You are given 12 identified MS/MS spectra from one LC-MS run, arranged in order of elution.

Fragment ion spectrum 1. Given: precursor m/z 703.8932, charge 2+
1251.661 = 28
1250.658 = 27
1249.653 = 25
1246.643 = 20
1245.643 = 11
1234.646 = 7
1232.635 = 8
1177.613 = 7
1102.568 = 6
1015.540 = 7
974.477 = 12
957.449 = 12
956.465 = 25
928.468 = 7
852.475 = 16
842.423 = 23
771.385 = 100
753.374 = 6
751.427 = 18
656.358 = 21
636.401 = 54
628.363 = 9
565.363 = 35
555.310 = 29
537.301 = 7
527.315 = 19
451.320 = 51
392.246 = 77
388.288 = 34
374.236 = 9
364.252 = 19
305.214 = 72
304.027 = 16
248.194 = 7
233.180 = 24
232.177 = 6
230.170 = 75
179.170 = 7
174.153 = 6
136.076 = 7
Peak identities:
imm. Y 136.08
tag ion 305.21
a(1) 364.25
b(1) 392.25
y(1) 451.32
a(2) 527.32
b(2)-H2O 537.30
b(2) 555.31
y(2) 565.36
a(3) 628.36
y(3) 636.40
b(3) 656.36
y(4) 751.43
b(4)-H2O 753.37
b(4) 771.39
b(5) 842.42
y(5) 852.48
a(6) 928.47
b(6) 956.47
y(6) 1015.54
Call: (+304.21)-SYTDANK(+304.21) (99%)
Matched intensity: 64%
Bond coverage: 6 of 6

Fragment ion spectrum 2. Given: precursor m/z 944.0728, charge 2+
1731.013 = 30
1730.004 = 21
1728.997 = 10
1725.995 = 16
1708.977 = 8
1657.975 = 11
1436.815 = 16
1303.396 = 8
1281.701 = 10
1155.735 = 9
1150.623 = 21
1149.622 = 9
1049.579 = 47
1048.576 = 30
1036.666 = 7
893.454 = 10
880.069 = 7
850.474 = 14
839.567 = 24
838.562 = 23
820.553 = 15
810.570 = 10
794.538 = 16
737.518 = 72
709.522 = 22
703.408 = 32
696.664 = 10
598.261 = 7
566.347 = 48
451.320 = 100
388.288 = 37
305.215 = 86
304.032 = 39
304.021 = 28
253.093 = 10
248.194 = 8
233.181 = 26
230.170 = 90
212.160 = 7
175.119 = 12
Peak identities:
tag ion 305.22
y(1) 451.32
y(2) 566.35
internal PTFHD 598.26
y(3) 703.41
a(1) 709.52
b(1) 737.52
a(2) 810.57
b(2)-H2O 820.55
b(2) 838.56
b(2) isotope 839.57
y(4) 850.47
b(4) 1036.67
y(6) 1048.58
y(6) isotope 1049.58
y(7) 1149.62
y(7) isotope 1150.62
Call: (+304.21)-K(+304.21)TPTFHDK(+304.21) with an M+1 precursor (99%)
Matched intensity: 56%
Bond coverage: 6 of 7

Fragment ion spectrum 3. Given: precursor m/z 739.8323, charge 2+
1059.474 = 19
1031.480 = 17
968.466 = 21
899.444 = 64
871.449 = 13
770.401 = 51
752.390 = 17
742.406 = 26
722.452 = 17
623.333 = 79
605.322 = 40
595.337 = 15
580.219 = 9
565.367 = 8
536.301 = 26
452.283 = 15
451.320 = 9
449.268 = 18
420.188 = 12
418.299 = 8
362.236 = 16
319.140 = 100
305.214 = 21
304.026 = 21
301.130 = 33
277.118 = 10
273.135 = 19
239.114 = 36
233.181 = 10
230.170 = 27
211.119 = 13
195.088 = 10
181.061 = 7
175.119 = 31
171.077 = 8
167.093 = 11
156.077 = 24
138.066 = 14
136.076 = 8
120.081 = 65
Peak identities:
imm. F 120.08
imm. Y 136.08
internal TH-CO 211.12
internal TH 239.11
internal FE 277.12
y(2)-H2O 301.13
tag ion 305.21
y(2) 319.14
b(1) 362.24
y(3) 420.19
b(2) 449.27
b(3) 536.30
y(4) 580.22
a(4) 595.34
b(4)-H2O 605.32
b(4) 623.33
a(5) 742.41
b(5)-H2O 752.39
b(5) 770.40
a(6) 871.45
b(6) 899.44
a(7) 1031.48
b(7) 1059.47
Call: (+304.21)-GSSSFEC(+57.02)THY (99%)
Matched intensity: 73%
Bond coverage: 8 of 9

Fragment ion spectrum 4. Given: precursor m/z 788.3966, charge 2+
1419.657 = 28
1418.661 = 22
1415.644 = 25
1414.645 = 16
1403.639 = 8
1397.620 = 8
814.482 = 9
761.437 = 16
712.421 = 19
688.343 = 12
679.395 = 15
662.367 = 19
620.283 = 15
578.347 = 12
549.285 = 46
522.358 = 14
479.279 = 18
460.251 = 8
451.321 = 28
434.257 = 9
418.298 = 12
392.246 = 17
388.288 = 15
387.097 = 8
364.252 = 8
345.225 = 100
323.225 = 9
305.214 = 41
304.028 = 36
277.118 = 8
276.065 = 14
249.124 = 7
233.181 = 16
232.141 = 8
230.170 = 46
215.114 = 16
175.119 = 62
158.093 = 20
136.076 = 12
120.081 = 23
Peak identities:
imm. F 120.08
y(1)-NH3 158.09
y(1) 175.12
y(2)-NH3 215.11
y(2) 232.14
tag ion 305.21
y(3) 345.23
a(1) 364.25
b(1) 392.25
y(4) 460.25
b(2) 479.28
b(3) 578.35
y(5) 620.28
b(4) 679.40
Call: (+304.21)-SSVTFEC(+57.02)DLGR with an M+1 precursor (99%)
Matched intensity: 44%
Bond coverage: 9 of 10

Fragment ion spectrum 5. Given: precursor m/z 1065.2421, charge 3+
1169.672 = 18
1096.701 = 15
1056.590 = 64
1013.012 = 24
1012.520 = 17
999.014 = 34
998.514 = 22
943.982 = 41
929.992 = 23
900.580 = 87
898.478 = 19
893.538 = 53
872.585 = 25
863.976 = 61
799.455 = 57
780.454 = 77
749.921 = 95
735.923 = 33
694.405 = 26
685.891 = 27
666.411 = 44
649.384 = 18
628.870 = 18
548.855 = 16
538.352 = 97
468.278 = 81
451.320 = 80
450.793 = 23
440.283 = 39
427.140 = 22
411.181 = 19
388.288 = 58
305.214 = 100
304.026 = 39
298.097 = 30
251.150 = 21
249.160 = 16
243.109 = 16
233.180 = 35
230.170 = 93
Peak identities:
internal NQ 243.11
internal HL 251.15
internal C(+57.02)H 298.10
tag ion 305.21
internal C(+57.02)HL 411.18
internal EC(+57.02)H 427.14
a(1) 440.28
b(2)^2 450.79
y(1) 451.32
b(1) 468.28
y(2) 538.35
b(4)^2 548.86
b(5)^2 628.87
y(3)-NH3 649.38
y(3) 666.41
b(6)^2 685.89
b(7)^2 749.92
y(4) 780.45
b(8)^2 799.46
b(9)^2 863.98
a(2) 872.59
y(5) 893.54
b(2) 900.58
b(11)^2 1012.52
b(4) 1096.70
Call: (+304.21)-YK(+304.21)PVC(+57.02)NQVEC(+57.02)HLYLNQSK(+304.21) with an M+1 precursor (99%)
Matched intensity: 68%
Bond coverage: 14 of 17

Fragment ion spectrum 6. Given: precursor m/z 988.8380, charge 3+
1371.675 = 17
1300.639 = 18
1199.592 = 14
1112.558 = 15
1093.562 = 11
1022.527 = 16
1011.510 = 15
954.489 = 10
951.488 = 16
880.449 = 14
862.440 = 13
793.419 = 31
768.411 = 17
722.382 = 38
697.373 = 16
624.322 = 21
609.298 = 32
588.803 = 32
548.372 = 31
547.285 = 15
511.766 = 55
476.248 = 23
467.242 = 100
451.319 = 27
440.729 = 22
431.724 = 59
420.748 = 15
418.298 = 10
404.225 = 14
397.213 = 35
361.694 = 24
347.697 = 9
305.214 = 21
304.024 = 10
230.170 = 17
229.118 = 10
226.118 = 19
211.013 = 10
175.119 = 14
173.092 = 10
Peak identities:
y(1) 175.12
tag ion 305.21
y(4) 404.23
b(3) 609.30
y(7) 697.37
b(4) 722.38
y(8) 768.41
b(5) 793.42
b(6)-H2O 862.44
b(6) 880.45
b(7) 951.49
y(9) 954.49
y(10) 1011.51
b(8) 1022.53
b(9) 1093.56
y(11) 1112.56
y(12) 1199.59
y(13) 1300.64
y(14) 1371.68
Call: (+304.21)-C(+57.02)SGIASAAATAVEVATSTGWAGHVAGTR with an M+1 precursor (99%)
Matched intensity: 38%
Bond coverage: 17 of 27

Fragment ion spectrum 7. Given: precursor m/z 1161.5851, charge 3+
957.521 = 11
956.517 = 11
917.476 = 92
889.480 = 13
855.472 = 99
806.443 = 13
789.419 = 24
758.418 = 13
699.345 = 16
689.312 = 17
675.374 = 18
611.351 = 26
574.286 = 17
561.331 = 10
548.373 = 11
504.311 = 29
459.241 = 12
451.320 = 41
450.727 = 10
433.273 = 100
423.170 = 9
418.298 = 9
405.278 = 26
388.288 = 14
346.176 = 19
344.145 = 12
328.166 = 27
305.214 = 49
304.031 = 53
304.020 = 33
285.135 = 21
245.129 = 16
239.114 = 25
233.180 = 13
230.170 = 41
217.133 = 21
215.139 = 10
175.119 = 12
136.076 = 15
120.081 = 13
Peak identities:
imm. F 120.08
imm. Y 136.08
internal TL 215.14
internal PF-CO 217.13
internal HT 239.11
internal PF 245.13
internal FH 285.14
tag ion 305.21
internal PFT-H2O 328.17
internal LDD 344.15
internal PFT 346.18
a(1) 405.28
internal QYM 423.17
b(1) 433.27
y(1) 451.32
b(2) 504.31
b(3) 561.33
internal PFTLD 574.29
y(2) 611.35
b(4) 675.37
internal PFTLDD 689.31
y(3) 758.42
b(5) 789.42
y(4) 855.47
a(6) 889.48
b(6) 917.48
y(5) 956.52
y(5) isotope 957.52
Call: (+304.21)-QAGNNQPFTLDDVQYMIFHTPFC(+57.02)K(+304.21) with an M+3 precursor (85%) or (+304.21)-QAGNNQPFTLDDVQ(+0.98)YMIFHTPFC(+57.02)K(+304.21) with an M+2 precursor (5%)
Deamidation and a 13C precursor both add about 1 Da.
Matched intensity: 77%
Bond coverage: 11 of 23

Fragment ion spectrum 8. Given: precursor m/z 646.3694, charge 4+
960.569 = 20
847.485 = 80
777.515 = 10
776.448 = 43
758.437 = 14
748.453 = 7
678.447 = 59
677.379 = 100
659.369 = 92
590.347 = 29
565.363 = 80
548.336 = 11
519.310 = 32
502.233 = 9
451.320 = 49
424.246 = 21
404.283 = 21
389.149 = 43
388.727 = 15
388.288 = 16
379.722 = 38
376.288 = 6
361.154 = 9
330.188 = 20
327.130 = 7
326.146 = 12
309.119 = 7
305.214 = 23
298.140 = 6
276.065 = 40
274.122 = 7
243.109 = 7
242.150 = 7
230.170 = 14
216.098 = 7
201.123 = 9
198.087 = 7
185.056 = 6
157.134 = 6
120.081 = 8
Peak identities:
internal NT-H2O 198.09
internal TV 201.12
internal NT 216.10
internal IQ 242.15
internal QN 243.11
internal LC(+57.02) 274.12
internal C(+57.02)D 276.07
tag ion 305.21
a(1) 376.29
internal LC(+57.02)D 389.15
b(1) 404.28
y(1) 451.32
internal LLC(+57.02)D 502.23
b(2) 519.31
y(2)-NH3 548.34
y(2) 565.36
b(3) 590.35
b(4)-H2O 659.37
b(4) 677.38
y(3) 678.45
a(5) 748.45
b(5)-H2O 758.44
b(5) 776.45
y(4) 777.52
b(6) 847.49
b(7) 960.57
Call: (+304.21)-VDASVALLC(+57.02)DIQNTVINK(+304.21) with an M+1 precursor (99%)
Matched intensity: 81%
Bond coverage: 11 of 17

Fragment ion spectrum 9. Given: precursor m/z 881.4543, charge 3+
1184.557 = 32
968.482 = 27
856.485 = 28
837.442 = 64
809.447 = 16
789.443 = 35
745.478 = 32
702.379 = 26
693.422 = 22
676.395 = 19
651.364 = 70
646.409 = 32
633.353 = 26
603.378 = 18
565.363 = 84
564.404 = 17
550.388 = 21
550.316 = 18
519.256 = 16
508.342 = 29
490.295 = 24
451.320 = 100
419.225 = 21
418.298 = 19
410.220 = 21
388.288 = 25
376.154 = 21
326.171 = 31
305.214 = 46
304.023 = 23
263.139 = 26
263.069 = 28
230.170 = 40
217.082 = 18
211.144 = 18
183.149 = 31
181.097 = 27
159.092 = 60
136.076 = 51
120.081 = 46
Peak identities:
imm. Y 136.08
imm. W 159.09
internal SE 217.08
internal DM(+15.99) 263.07
tag ion 305.21
internal LDM(+15.99) 376.15
y(1) 451.32
y(2) 508.34
b(3) 550.32
y(3) 565.36
b(4)-H2O 633.35
b(4) 651.36
y(4)-NH3 676.40
y(4) 693.42
a(5) 809.45
b(5) 837.44
y(5) 856.49
b(6) 968.48
b(8) 1184.56
Call: (+304.21)-SGTTWMSEILDM(+15.99)IYQGGK(+304.21) with an M+1 precursor (99%)
Matched intensity: 58%
Bond coverage: 10 of 17

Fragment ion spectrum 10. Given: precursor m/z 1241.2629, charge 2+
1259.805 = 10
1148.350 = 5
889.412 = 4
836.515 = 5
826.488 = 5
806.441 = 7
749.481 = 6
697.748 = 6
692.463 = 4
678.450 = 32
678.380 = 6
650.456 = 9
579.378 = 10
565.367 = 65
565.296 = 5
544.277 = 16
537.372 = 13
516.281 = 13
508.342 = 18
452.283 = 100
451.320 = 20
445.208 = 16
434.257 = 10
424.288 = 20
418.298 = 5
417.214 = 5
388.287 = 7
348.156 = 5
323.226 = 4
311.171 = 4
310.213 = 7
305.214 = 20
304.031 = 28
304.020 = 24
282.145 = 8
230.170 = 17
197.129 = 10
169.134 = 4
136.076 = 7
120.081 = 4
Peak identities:
imm. F 120.08
imm. Y 136.08
internal VP-CO 169.13
internal VP 197.13
internal PPS 282.15
tag ion 305.21
internal PVI 310.21
internal PSY 348.16
a(1) 424.29
internal PPSY 445.21
y(1) 451.32
b(1) 452.28
y(2) 508.34
a(2) 537.37
internal PPSYV 544.28
b(2) 565.37
y(3) 579.38
a(3) 650.46
b(3) 678.45
y(4) 692.46
y(5) 749.48
y(6) 836.52
Call: (+304.21)-FILPPSYVPVILSGLAGK(+304.21) with an M+2 precursor (99%)
Matched intensity: 71%
Bond coverage: 9 of 17

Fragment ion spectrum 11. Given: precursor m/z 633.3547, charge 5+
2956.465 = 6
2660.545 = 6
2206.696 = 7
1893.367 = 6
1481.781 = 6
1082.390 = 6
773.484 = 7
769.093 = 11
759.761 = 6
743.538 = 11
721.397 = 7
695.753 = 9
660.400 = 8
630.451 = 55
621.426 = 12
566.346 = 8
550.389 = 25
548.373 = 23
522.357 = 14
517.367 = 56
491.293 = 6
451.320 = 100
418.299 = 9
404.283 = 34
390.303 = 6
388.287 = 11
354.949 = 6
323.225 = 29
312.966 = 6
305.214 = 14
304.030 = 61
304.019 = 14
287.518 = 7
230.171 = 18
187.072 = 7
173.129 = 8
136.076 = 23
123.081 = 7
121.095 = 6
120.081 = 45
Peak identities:
imm. F 120.08
imm. Y 136.08
internal GE 187.07
tag ion 305.21
b(1) 404.28
y(1) 451.32
b(2) 517.37
y(2) 550.39
y(3) 621.43
b(3) 630.45
b(4) 743.54
Call: (+304.21)-VLILGSGGLSIGQAGEFDYSGSQAVK(+304.21) with an M+1 precursor (90%)
Matched intensity: 54%
Bond coverage: 7 of 25

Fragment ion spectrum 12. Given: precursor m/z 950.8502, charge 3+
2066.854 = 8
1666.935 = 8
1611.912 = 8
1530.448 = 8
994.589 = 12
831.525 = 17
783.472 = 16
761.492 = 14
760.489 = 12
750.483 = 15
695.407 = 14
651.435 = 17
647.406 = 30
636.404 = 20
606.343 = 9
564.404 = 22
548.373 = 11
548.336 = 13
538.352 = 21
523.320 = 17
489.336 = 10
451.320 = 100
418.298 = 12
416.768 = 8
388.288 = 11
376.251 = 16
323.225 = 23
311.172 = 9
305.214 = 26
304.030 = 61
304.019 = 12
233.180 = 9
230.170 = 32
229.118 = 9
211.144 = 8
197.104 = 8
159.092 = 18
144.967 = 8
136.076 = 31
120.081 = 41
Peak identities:
imm. F 120.08
imm. W 159.09
tag ion 305.21
b(1) 376.25
y(1) 451.32
b(2) 523.32
y(2) 538.35
b(3) 636.40
y(3) 651.44
b(4) 783.47
Call: (+304.21)-AFIFIDESHITDAFTWLSK(+304.21) with an M+1 precursor (90%)
Matched intensity: 39%
Bond coverage: 7 of 18

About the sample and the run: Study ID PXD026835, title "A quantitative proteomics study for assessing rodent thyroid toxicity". Sample from Rattus norvegicus. Sample details: strain: Wistar (RjHan:WI), male; material: liver; fraction: 1. Proteolysis: trypsin. Acquired on Q Exactive HF with HCD.